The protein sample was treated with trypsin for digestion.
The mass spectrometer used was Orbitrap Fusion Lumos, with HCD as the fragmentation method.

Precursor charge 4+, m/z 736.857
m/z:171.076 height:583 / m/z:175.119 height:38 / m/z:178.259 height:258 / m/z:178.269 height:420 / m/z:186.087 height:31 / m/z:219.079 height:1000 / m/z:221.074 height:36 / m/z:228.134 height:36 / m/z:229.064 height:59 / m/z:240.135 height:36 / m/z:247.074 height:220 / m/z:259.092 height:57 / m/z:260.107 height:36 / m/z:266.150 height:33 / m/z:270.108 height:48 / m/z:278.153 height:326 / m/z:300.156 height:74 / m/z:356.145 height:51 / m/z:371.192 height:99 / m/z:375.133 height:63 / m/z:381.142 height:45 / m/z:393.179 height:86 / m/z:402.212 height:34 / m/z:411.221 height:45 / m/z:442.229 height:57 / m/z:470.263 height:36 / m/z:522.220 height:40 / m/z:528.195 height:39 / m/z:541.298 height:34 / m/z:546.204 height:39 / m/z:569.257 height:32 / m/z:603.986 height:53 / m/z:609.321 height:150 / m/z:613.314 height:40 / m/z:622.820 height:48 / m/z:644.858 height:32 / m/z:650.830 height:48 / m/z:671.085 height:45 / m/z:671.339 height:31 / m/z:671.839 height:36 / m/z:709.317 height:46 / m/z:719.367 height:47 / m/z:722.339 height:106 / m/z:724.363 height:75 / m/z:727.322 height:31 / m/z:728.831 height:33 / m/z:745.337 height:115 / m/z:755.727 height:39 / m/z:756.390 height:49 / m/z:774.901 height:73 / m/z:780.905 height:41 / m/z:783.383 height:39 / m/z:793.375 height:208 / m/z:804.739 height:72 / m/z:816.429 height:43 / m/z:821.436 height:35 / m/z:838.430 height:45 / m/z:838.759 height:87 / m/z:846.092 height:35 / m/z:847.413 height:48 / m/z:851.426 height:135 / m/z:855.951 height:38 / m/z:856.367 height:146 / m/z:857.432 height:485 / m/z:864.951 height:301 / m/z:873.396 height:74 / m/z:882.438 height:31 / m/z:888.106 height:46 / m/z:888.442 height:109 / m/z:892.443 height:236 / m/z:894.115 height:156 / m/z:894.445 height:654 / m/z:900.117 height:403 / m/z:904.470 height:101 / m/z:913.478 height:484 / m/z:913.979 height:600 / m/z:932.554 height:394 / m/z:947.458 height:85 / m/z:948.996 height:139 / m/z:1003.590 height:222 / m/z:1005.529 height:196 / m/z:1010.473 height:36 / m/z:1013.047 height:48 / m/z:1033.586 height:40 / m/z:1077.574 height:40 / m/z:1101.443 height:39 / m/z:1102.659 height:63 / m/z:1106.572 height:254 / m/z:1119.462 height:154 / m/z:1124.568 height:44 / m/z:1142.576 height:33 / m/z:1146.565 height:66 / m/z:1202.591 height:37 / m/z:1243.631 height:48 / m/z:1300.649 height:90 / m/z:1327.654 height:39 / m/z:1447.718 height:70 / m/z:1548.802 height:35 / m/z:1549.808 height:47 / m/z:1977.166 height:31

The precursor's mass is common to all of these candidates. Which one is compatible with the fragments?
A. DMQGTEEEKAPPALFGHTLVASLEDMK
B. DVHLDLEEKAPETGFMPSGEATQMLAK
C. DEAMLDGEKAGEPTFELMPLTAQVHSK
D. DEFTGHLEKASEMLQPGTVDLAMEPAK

A (DMQGTEEEKAPPALFGHTLVASLEDMK). Matched b and y ions per candidate: 28 for A, 0 for B, 1 for C and 0 for D.

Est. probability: 0.99
Explained peaks: int(QG) at 186.087 | a2 at 219.079 | b2-H2O at 229.064 | b2 at 247.074 | int(EE) at 259.092 | int(MQ) at 260.107 | int(APP) at 266.150 | y2 at 278.153 | b3 at 375.133 | y3 at 393.179 | y4 at 522.220 | y17+++ at 609.321 | y11-H2O++ at 613.314 | y12++ at 650.830 | y6 at 722.339 | y13++ at 724.363 | y14++ at 780.905 | y7 at 793.375 | y22+++ at 804.739 | y15++ at 816.429 | y23+++ at 838.430 | y23+++ M+1 at 838.759 | y16-H2O++ at 855.951 | y24+++ at 857.432 | y16++ at 864.951 | y8 at 892.443 | y25+++ at 900.117 | y17-H2O++ at 904.470 | y17++ at 913.478 | y17++ M+1 at 913.979 | y18++ at 948.996 | y9 at 1005.529 | y19++ at 1013.047 | y20++ at 1077.574 | b10-H2O at 1101.443 | y10 at 1106.572 | b10 at 1119.462 | y11 at 1243.631 | y12 at 1300.649 | y13 at 1447.718